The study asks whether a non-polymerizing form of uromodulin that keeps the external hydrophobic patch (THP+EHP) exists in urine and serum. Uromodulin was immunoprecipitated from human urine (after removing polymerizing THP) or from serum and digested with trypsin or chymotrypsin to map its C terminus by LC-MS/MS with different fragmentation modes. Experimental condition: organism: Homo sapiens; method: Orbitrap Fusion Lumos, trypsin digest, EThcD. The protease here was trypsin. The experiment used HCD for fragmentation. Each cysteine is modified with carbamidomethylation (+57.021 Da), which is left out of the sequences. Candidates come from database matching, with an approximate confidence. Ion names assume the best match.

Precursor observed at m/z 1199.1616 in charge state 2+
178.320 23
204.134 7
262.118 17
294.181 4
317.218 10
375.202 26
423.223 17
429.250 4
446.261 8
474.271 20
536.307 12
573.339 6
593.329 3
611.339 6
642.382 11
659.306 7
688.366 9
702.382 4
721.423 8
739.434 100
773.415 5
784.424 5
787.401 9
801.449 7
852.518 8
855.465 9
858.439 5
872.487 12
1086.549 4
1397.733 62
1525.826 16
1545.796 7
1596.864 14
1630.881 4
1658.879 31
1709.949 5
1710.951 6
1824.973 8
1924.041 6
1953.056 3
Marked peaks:
204.134	y2 +GK
317.218	y3 +L
446.261	y4 +E
642.382	y6 +PV
739.434	y7 +P
852.518	y8 +L
1397.733	y13
1525.826	y14 +K
1596.864	y15 +A
1709.949	y16 +L
1824.973	y17 +D
1924.041	y18 +V
262.118	b2 +FN
375.202	b3 +L
474.271	b4 +V
573.339	b5 +V
688.366	b6 +D
801.449	b7 +L
872.487	b8 +A
1545.796	b14
1658.879	b15 +L
721.423	y7-H2O
784.424	b7-NH3
1630.881	a15
294.181	int(PPV)
423.223	int(PPVE)
536.307	int(PPVEL)
593.329	int(PPVELG)
659.306	int(PTSMEL)
1710.951	y16 isotope
Assignment: FNLVVDLAKPTSMELPPVELGK
Match confidence: 99%
Theoretical neutral mass: 2396.3025 Da
Precursor mass error: +2.6 ppm
Explained intensity: 87%
Backbone bonds with an ion: 14 of 21
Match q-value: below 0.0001
Order not shown by the fragments: F1-N2, P10-E14, P17-V18, G21-K22